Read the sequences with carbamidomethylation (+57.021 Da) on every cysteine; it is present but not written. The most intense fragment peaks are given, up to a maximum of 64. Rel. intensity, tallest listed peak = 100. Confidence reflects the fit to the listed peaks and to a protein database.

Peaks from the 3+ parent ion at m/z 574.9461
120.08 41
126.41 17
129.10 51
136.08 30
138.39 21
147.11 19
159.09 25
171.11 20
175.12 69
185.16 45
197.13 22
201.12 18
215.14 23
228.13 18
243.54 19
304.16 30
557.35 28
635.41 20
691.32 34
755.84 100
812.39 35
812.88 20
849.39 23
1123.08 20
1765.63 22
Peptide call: VIEAGRYEWWEER (prob. 0.90)
PTMs: none | Calculated mass: 1721.8162 Da | Bonds covered: 5 of 12 | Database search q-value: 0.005
Peak annotations:
136.08  Imm-Y
159.09  Imm-W
175.12  y1
185.16  a2
304.16  y2
691.32  y10 2+
755.84  y11 2+
812.39  y12 2+

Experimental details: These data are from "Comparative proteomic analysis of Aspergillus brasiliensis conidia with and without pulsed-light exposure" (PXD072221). Origin (species): Aspergillus brasiliensis CBS 101740. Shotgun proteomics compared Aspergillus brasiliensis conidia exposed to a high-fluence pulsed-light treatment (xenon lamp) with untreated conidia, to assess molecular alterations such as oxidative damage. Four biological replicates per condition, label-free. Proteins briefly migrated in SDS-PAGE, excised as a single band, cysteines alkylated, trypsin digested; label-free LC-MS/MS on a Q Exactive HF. Protease for the digest: trypsin. What were the spectra measured on? Q Exactive HF.